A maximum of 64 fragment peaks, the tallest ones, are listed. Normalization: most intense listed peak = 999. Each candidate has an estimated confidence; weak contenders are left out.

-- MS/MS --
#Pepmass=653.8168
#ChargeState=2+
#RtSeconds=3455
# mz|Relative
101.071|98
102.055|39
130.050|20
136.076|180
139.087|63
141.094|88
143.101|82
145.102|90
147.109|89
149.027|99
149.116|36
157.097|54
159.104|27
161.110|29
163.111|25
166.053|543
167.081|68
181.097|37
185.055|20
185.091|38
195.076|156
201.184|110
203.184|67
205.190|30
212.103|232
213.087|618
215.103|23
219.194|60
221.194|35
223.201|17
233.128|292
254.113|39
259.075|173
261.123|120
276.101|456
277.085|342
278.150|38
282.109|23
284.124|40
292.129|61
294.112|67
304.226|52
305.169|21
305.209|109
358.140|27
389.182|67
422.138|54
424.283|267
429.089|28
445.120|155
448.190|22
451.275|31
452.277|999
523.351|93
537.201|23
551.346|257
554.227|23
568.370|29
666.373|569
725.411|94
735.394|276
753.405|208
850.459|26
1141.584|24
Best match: [+304.2054]-FVDSPYQM[+15.9949]
Confidence in the match: 0.99
Modifications: an iTRAQ 8-plex tag on the N-terminus and oxidation on M8
Molecular formula: C52[13C]7H87N12[15N]O18S
Protein: Protein FAM234B (Fam234b, D3ZWJ9)
Precursor neutral mass: 1305.619 Da
Residues whose order the peaks leave open: none
Annotation:
- y1, 166.053
- y2, 294.112
- y4, 554.227
- b1, 452.277
- b2, 551.346
- b3, 666.373
- b4, 753.405
- b5, 850.459
- b7, 1141.584
- y1-CH4SO, 102.055
- y2-H2O, 276.101
- y2-NH3, 277.085
- y4-NH3, 537.201
- b4-H2O, 735.394
- a1, 424.283
- a2, 523.351
- a4, 725.411
- internal SP-CO, 157.097
- internal SP-H2O, 167.081
- internal SP, 185.091
- internal VD, 215.103
- internal PY-CO, 233.128
- internal PY, 261.123
- internal YQ, 292.129
- internal PYQ, 389.182
- immonium Q, 101.071
- immonium Y, 136.076
- intact tag, 305.209

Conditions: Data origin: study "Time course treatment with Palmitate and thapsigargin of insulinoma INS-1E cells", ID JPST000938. Sample source (organism): Rattus rattus. Recorded for this sample: material: INS-1E insulinoma cells; strain: INS-1E. The proteins underwent trypsin digestion. Spectra were recorded on LTQ Orbitrap Velos using HCD fragmentation.